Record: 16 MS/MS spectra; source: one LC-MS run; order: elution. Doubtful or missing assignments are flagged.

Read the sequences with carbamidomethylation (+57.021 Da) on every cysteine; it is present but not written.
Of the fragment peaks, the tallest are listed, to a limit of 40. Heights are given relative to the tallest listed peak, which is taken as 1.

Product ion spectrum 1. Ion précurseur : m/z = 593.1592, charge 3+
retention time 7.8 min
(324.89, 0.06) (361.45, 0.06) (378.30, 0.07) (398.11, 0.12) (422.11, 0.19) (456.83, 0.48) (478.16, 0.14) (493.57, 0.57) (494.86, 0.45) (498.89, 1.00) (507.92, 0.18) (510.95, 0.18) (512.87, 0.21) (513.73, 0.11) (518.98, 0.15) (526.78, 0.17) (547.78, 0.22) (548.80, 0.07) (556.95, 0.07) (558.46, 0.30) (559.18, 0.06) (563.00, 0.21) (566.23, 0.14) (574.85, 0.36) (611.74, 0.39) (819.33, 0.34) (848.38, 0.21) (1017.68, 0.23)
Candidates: none found

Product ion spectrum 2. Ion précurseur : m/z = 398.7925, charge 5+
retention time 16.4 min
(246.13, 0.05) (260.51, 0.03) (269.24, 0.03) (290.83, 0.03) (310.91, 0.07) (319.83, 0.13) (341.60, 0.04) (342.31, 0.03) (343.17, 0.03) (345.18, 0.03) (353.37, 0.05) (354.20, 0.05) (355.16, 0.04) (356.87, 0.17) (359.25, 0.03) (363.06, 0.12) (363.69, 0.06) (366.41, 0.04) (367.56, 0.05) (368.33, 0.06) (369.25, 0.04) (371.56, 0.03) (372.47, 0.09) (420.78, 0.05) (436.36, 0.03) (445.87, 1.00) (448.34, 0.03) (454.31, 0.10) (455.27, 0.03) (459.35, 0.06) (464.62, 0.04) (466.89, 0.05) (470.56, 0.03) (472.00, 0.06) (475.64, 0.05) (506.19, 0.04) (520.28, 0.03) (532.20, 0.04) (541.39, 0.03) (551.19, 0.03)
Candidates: not identified

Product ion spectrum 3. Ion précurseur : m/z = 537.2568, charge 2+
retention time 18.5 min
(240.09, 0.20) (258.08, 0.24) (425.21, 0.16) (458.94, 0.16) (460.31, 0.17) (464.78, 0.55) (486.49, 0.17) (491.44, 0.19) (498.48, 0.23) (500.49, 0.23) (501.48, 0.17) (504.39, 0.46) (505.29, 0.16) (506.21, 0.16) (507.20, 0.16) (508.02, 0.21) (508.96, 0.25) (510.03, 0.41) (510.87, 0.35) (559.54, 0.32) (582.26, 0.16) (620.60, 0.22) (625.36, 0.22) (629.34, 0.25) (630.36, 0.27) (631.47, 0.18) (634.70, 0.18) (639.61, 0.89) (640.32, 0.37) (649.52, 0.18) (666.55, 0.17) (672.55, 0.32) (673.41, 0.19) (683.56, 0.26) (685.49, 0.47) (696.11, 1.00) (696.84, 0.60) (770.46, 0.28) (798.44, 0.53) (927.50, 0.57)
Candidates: unidentified

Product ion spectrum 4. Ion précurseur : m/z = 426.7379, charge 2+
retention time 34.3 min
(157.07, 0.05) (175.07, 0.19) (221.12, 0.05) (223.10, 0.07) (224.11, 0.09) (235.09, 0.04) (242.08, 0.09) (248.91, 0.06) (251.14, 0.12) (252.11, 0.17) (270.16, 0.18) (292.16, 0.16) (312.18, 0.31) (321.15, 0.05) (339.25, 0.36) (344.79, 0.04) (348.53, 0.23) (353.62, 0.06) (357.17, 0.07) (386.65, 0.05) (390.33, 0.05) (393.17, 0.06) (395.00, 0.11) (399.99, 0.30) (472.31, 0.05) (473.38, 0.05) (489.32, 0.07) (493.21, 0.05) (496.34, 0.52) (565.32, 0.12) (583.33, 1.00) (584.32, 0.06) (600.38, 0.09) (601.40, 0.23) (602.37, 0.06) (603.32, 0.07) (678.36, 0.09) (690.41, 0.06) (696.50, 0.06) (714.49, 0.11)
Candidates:
1. RLSAYSR (confidence 35%)
Interpreted peaks: y1-H2O at 157.07 | y1 at 175.07 | a2 at 242.08 | b2-H2O at 252.11 | b2 at 270.16 | y5++ at 292.16 | b3-H2O at 339.25 | b3 at 357.17 | y4 at 496.34 | y5-H2O at 565.32 | y5 at 583.33 | y5 13C at 584.32 | b6 at 678.36 | y6 at 696.50

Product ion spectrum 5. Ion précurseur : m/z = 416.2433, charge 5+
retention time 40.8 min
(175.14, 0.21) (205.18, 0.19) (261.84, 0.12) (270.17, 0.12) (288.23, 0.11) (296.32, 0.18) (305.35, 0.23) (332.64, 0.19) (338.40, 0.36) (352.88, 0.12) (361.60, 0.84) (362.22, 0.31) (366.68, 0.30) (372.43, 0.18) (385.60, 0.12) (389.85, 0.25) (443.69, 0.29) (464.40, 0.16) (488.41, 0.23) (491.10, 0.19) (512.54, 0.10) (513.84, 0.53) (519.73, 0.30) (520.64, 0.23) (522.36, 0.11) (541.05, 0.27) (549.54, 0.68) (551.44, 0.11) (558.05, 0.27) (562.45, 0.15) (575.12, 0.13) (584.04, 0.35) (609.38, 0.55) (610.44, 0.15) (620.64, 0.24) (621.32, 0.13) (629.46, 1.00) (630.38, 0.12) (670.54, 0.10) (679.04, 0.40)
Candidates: unknown

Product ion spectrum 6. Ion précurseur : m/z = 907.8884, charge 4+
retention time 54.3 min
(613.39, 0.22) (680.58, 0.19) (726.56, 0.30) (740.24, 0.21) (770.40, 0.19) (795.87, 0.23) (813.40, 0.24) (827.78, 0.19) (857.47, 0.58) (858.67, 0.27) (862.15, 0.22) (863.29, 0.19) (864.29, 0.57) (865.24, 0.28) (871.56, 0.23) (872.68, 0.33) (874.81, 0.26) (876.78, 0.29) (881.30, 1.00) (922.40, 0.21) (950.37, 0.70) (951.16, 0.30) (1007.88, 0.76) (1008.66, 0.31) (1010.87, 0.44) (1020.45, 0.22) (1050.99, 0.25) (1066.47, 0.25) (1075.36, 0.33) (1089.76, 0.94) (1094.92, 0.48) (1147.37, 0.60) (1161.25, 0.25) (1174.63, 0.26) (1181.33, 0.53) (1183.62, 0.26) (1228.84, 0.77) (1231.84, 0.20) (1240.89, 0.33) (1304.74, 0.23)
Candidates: no peptide assigned

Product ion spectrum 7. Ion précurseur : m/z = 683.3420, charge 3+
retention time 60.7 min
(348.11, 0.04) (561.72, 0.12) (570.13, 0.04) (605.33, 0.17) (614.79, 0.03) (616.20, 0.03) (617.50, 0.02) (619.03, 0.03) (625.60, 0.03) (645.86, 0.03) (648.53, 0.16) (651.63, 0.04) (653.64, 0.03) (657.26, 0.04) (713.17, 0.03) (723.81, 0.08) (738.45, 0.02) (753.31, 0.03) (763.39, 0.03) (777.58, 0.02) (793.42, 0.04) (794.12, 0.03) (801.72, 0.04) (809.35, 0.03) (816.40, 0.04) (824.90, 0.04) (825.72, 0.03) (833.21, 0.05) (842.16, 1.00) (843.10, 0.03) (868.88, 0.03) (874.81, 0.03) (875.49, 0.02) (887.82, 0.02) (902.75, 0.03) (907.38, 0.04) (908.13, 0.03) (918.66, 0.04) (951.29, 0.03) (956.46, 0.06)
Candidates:
1. FSMPGFKGEGPEVDVNLPK (confidence 70%)
Interpreted peaks: b3-H2O at 348.11 | y16+++ at 561.72 | y17+++ at 605.33 | y15++ at 793.42 | y16++ at 842.16

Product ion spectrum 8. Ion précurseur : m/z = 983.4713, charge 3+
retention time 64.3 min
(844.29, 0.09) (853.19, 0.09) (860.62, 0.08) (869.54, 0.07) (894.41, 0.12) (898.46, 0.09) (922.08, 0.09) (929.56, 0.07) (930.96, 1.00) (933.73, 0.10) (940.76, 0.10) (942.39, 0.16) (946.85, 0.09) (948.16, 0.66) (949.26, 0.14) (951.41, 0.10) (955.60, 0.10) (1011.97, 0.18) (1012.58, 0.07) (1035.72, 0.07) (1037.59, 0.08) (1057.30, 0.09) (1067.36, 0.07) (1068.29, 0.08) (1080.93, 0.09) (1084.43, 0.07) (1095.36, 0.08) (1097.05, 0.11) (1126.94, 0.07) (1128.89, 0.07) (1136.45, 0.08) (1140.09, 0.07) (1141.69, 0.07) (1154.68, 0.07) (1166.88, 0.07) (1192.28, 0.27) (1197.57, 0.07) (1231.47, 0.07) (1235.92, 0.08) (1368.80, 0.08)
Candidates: not identified

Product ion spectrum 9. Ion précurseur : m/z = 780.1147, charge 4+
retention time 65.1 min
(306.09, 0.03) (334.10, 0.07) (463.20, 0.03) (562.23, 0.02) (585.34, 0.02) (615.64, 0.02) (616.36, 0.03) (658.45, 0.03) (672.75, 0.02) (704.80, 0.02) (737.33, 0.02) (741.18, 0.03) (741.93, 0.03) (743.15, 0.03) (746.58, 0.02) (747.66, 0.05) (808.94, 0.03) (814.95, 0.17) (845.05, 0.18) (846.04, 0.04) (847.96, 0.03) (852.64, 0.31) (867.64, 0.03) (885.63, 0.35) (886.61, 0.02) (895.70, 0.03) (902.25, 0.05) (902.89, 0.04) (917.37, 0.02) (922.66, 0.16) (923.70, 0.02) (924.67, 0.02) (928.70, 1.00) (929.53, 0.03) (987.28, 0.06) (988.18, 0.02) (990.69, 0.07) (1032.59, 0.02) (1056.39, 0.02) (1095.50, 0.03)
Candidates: unknown

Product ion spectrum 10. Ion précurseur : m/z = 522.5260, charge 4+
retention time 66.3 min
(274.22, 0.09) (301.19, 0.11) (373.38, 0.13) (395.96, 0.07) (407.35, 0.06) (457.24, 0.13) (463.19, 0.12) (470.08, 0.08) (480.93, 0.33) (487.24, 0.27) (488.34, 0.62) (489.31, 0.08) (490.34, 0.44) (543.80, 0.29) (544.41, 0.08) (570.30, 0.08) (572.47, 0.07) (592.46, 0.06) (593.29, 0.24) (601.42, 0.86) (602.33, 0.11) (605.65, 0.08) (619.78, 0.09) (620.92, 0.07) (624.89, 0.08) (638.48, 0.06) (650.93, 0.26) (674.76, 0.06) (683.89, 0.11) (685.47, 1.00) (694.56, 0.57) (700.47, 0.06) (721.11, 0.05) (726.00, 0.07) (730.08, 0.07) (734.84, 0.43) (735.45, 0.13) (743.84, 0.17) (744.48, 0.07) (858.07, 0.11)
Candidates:
1. (pyro)-QLQEHVQQLNRENQALR (confidence 70%)
Interpreted peaks: y5++ or b5-H2O++ at 301.19 | y4 at 487.24 | y12+++ at 490.34 | b9++ at 544.41 | b10-H2O++ at 592.46 | y5 at 601.42 | y11++ at 685.47 | b6-H2O at 700.47 | y12-H2O++ at 726.00 | y12++ at 734.84 | b12++ at 743.84

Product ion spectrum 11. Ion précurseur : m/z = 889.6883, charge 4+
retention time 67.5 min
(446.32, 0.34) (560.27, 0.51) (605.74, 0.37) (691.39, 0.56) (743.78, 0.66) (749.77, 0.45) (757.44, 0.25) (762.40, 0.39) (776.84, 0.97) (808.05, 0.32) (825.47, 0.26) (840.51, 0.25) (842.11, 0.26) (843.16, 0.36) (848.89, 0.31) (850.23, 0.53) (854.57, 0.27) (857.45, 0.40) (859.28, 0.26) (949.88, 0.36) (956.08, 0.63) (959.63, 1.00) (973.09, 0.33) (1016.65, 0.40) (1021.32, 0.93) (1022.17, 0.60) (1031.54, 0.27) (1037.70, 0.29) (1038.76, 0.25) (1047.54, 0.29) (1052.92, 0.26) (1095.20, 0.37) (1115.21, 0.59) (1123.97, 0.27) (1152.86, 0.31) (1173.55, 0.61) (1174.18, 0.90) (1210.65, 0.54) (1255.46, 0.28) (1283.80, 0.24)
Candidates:
1. KLQEESDLELAKETFGVNNTVYGIDAMNPSSR (confidence 90%)
Interpreted peaks: y4 at 446.32 | y5 at 560.27 | y6 at 691.39 | b13++ at 757.44 | y7 at 762.40 | b14++ at 808.05 | b26+++ at 956.08 | b17++ at 959.63 | b18++ at 1016.65 | b28+++ at 1037.70 | y10 at 1047.54 | b20++ at 1123.97 | b21++ at 1173.55 | y11 at 1210.65 | b22++ at 1255.46 | b23++ at 1283.80

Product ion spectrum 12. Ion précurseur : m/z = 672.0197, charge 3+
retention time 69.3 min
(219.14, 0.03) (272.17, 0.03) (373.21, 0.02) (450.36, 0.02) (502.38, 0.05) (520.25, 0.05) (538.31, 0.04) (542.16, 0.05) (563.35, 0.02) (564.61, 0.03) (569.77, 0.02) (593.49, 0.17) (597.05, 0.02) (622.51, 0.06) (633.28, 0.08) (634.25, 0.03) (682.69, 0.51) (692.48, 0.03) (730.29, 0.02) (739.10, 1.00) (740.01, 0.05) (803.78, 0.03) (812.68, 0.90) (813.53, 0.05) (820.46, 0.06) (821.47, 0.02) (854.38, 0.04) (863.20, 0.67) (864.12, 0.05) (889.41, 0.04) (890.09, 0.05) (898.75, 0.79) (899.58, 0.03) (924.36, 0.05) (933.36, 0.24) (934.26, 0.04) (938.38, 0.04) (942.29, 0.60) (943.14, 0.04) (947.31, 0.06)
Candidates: unidentified

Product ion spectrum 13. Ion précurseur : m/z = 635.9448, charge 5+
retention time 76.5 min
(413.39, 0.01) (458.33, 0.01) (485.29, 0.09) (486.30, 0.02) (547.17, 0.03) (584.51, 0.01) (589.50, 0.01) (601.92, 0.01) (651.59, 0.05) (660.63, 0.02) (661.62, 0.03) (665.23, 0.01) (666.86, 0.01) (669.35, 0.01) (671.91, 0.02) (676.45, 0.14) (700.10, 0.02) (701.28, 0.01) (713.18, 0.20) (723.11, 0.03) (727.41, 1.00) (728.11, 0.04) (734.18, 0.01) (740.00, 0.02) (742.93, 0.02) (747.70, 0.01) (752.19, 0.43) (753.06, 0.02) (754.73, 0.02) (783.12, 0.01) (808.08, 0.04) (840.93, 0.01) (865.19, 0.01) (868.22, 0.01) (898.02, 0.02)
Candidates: unassigned

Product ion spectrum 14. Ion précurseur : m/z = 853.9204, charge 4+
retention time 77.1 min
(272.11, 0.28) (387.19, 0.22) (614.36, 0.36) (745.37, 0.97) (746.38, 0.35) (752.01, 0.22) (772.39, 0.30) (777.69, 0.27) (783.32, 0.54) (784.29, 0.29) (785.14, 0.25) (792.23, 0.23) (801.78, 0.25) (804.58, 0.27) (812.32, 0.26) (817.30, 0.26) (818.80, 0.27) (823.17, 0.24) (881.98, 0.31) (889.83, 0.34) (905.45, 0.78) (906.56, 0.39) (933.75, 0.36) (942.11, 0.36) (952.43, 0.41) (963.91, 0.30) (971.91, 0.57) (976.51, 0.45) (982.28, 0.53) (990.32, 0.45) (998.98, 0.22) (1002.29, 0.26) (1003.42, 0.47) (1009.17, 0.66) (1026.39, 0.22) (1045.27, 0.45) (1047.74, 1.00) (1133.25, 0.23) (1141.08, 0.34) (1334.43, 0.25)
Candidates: no reliable match

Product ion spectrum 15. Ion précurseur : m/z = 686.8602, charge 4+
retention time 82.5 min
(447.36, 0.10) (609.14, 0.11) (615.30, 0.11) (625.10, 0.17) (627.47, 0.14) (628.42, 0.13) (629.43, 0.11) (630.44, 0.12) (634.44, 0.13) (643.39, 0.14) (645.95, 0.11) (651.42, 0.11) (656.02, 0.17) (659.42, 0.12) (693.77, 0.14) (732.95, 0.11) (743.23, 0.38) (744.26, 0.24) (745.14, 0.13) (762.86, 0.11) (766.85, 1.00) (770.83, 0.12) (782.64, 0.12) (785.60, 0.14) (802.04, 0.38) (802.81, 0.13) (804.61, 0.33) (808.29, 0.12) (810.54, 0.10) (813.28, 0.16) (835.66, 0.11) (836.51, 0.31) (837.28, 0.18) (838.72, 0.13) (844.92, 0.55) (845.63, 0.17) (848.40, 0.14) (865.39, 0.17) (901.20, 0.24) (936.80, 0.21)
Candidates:
1. SFVIPEAEAEWVGLTLEEALEKQR (confidence 90%)
Interpreted peaks: b4 at 447.36 | y13++ at 743.23 | y20+++ at 766.85 | y21+++ at 804.61 | y14++ at 836.51 | y15++ at 901.20 | y16++ or b17++ at 936.80

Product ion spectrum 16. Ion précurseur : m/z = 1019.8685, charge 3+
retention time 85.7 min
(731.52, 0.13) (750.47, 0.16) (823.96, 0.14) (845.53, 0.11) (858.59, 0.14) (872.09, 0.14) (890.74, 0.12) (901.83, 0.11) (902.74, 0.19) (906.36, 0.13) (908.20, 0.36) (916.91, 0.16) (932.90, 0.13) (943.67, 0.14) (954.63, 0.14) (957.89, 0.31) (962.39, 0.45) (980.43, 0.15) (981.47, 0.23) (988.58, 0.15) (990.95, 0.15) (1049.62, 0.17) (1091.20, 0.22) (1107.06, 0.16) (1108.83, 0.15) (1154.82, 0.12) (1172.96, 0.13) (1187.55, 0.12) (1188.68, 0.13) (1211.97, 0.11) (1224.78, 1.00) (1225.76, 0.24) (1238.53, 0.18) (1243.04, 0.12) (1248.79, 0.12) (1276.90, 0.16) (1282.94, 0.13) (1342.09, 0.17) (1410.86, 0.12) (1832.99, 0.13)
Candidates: not identified

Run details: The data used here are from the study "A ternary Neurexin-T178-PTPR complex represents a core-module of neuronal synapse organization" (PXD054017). Organisms in this study: Mus musculus and Rattus norvegicus. The sample: material: brain membrane fraction; treatment: affinity purification with anti-GBRG2; method: Orbitrap Elite, CID top10. Protease for the digest: trypsin. Fragment masses are of low resolution, good to about 0.5 m/z.